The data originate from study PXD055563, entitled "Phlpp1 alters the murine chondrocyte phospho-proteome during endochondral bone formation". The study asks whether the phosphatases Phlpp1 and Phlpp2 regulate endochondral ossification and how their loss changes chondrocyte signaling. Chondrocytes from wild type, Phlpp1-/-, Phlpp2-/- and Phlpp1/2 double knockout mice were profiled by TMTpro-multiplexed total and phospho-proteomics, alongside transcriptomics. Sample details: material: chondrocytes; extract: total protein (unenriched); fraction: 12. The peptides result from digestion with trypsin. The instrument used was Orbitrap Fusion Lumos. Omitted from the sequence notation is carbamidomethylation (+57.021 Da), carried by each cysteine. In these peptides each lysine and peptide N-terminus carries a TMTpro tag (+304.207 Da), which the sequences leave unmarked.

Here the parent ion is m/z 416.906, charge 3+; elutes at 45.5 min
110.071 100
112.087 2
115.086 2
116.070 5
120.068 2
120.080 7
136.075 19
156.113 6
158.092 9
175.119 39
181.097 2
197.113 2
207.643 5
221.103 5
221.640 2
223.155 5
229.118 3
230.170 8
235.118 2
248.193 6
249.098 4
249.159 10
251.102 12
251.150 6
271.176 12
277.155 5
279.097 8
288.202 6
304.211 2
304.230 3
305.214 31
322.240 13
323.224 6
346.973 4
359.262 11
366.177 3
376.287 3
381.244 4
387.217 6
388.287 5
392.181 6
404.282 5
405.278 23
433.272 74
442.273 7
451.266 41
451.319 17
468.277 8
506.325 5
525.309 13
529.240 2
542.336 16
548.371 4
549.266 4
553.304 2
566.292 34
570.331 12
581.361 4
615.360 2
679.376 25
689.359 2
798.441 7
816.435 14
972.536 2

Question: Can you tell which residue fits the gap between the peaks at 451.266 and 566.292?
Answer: The residue mass of aspartate (D) is 115.027, which matches the gap of 115.026.

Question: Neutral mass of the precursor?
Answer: 1247.696 Da, calculated as (m/z − 1.00728) × 3.

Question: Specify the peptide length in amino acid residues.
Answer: A total of 7 residues.

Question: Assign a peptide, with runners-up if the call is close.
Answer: QHLDYIR
How sure: very high

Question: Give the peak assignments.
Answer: imm. H 110.071 | imm. R-NH3 112.087 | imm. Y 136.075 | y1-NH3 158.092 | y1 175.119 | internal-HL-CO 223.155 | internal-LD 229.118 | internal-DY-CO 251.102 | internal-HL 251.150 | y2-NH3 271.176 | b2-NH3²⁺ 277.155 | internal-DY 279.097 | y2 288.202 | cleaved tag 305.214 | internal-HLD 366.177 | internal-LDY 392.181 | a1 405.278 | b1 433.272 | y3 451.266 | internal-HLDY 529.240 | a2 542.336 | y4-NH3 549.266 | b2-NH3 553.304 | y4 566.292 | b2 570.331 | y5 679.376 | b4 798.441 | y6 816.435